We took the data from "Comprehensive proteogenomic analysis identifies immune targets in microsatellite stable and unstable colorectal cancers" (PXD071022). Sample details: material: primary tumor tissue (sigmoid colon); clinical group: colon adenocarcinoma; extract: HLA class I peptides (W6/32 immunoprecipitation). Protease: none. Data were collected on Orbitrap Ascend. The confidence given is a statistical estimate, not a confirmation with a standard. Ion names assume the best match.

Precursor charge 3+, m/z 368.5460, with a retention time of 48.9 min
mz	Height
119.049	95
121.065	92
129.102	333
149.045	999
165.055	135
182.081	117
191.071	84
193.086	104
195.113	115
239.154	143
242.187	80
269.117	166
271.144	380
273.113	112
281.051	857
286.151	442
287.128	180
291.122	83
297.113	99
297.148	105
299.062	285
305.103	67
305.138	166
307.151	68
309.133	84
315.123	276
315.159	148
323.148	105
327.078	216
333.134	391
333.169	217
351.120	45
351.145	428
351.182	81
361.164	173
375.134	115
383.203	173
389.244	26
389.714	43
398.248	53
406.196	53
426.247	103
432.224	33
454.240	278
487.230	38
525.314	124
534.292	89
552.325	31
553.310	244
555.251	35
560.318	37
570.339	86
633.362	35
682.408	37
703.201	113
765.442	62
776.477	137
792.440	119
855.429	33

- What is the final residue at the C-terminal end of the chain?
  Tyrosine, i.e. Y.

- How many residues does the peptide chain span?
  Number of residues: 9.

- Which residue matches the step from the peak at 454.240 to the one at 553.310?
  The spacing comes out at 99.070. That corresponds to valine (V), residue mass 99.068.

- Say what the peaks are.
  182.08 -> y1+ +Y | 286.15 -> b2+ +RE | 383.20 -> b3+ +P | 454.24 -> b4+ +A | 553.31 -> b5+ +V | 406.20 -> y3-NH3+ | 534.29 -> y4-NH3+ | 633.36 -> y5-NH3+ | 776.48 -> b7-H2O+ | 426.25 -> a4+ | 525.31 -> a5+

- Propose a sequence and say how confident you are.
  REPAVKLQY [confident]

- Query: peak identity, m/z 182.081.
  At m/z 182.081: y1+, corresponding to the last residue (Y), charge 1+.

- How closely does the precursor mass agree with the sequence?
  Compared with the calculated m/z (368.5451), the error amounts to +2.4 ppm.

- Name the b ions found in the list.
  b2, b3, b4 and b5.